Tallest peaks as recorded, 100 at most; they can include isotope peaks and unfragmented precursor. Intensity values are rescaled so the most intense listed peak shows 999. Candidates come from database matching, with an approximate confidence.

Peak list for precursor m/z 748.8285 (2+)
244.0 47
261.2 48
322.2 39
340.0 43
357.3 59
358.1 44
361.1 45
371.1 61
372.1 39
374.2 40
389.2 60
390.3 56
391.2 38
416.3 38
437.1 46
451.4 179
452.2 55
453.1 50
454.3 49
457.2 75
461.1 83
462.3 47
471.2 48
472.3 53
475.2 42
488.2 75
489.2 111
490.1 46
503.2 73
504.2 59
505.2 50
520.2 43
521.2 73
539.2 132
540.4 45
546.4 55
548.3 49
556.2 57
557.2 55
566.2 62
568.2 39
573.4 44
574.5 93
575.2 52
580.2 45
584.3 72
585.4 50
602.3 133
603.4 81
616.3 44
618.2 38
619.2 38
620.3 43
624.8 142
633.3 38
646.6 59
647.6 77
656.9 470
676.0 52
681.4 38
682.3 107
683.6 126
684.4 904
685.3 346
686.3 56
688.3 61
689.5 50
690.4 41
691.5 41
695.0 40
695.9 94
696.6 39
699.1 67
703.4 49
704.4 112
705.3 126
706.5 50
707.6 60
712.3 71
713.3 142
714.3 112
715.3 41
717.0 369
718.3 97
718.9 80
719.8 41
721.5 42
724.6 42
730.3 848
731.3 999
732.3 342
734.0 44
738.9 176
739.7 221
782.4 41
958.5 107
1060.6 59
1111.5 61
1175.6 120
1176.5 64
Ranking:
#1 ALHDM(ox)MQDGTYAK	65%
#2 ALHDMM(ox)QDGTYAK	25%
Protein match: Cystine transport system substrate-binding protein (HNR31_001543, A0A7V9Z645) | Taxon: Thermaerobacillus caldiproteolyticus
Peak annotations, taking the likeliest candidate: [(539.2, "y5"), (782.4, "y7 +QD"), (1060.6, "y9 +M(ox)M"), (1175.6, "y10 +D"), (656.9, "y11++ +H"), (713.3, "y12++ +L"), (322.2, "b3 +ALH"), (437.1, "b4 +D"), (584.3, "b5 +M(ox)"), (958.5, "b8 +MQD"), (704.4, "y12-H2O++"), (566.2, "b5-H2O"), (556.2, "a5"), (739.7, "precursor-H2O++"), (540.4, "y5 13C"), (1176.5, "y10 13C")]

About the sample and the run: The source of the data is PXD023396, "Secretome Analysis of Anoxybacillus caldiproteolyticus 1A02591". The sample is from Thermaerobacillus caldiproteolyticus. The sample: strain: 1A02591; material: culture supernatant (secretome); medium: casein medium (0.3% casein, 0.2% yeast extract, artificial seawater, pH 7.5); time: 12 h growth at 55°C; extract: TCA/acetone precipitated proteins, trypsin digest; genome: JAEILW000000000. The proteins were cleaved with trypsin. Fragmentation was carried out by CID, with LTQ Orbitrap Elite as the instrument. Fragment masses are of low resolution, good to about 0.5 m/z.